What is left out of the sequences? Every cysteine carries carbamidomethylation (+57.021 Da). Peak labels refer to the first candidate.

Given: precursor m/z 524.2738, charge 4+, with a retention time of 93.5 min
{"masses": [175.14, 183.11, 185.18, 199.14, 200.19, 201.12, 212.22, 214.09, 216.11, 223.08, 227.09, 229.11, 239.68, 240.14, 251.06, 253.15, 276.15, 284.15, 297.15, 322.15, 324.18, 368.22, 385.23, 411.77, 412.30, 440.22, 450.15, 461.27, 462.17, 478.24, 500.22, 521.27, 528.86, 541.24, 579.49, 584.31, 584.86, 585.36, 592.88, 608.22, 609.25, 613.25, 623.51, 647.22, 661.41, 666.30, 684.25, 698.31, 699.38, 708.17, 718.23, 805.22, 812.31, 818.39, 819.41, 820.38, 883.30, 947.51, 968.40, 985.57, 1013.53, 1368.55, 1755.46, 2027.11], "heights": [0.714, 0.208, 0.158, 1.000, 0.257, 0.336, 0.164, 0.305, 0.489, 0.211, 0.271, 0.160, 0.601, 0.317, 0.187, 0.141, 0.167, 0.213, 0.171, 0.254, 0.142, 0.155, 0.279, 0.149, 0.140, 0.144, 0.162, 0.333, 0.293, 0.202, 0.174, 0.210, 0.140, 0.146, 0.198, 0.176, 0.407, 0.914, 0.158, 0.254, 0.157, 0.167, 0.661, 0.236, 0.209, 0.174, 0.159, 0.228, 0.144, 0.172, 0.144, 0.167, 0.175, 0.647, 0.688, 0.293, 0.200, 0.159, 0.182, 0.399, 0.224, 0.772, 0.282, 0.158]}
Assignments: y1 +R at 175.14 | y3 +FR at 478.24 | y3++ at 239.68 | y6++ +AAD at 368.22 | y7++ +S at 411.77 | y8 +Y at 985.57 | y9++ +A at 528.86 | y10++ +Q at 592.88 | y12 +PS at 1368.55 | y15+++ +IRD at 585.36 | y16+++ +D at 623.51 | y17+++ +L at 661.41 | b2 +LL at 227.09 | b7++ at 412.30 | y3-NH3 at 461.27 | y5-NH3 at 647.22 | y8-NH3 at 968.40 | b3-H2O at 324.18 | a2 at 199.14 | a6 at 698.31 | y4++ or b5-H2O++ at 297.15
Peptide: LLDIRDPSQAYSAADFRR (very strong)
Molecular formula: C91H144N28O29
Precursor error: +0.3 ppm
Share of listed intensity explained: 43%
Bonds covered: 12 of 17
Source protein: tRNA dimethylallyltransferase (miaA, Q8XDN3)
Protein positions: 69-86
Taxon: Escherichia coli
Neutral mass: 2093.066 Da

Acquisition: The sample comes from Escherichia coli. The study compares the proteome of an ancestral methanol-dependent Escherichia coli strain (BW25113 ΔfrmA ΔtpiA expressing mdh, hps and phi) grown on methanol plus pyruvate with that of an evolved synthetic methylotroph grown on methanol alone. Five biological replicate cultures per strain were harvested at mid-exponential phase and analysed by label-free proteomics. Experimental condition: material: cells. The peptides come from proteins digested with trypsin. For these measurements the instrument was Orbitrap Fusion Lumos. MS2 resolution: low (0.5 m/z tolerance).